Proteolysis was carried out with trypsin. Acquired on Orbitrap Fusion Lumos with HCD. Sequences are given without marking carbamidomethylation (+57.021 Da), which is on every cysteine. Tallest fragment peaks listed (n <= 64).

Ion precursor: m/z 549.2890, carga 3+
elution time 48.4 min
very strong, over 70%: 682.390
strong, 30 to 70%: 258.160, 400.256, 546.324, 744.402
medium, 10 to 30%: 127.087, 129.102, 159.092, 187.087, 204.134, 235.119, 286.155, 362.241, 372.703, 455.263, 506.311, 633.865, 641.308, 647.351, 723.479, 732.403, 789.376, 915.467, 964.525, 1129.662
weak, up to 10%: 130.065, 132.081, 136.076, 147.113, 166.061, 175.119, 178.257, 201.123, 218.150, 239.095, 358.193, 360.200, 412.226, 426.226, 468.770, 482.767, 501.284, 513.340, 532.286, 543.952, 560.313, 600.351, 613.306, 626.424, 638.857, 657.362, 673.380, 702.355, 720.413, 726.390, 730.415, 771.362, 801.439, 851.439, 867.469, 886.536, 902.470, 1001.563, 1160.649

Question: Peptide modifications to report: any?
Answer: No reportable modification.

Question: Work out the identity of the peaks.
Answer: {"y1 +R": 175.119, "y3 +GQ": 360.200, "y5 +SL": 560.313, "y6 +S": 647.351, "y7 +P": 744.402, "y7++": 372.703, "b6": 702.355, "b7 +S": 789.376, "b8 +L": 902.470, "y2-NH3": 286.155, "y7-H2O": 726.390, "b7-H2O": 771.362}

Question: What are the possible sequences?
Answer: KAMLEESLPSSLGQR (prob. 0.99)

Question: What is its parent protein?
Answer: Meprin A subunit alpha (Mep1a, P28825), residues 633 to 647.

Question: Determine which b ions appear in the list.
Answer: b6, b7 and b8.

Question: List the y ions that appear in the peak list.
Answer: y1, y3, y5, y6 and y7.

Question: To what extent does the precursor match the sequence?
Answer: Against the calculated m/z of 549.2908, the error is -3.2 ppm.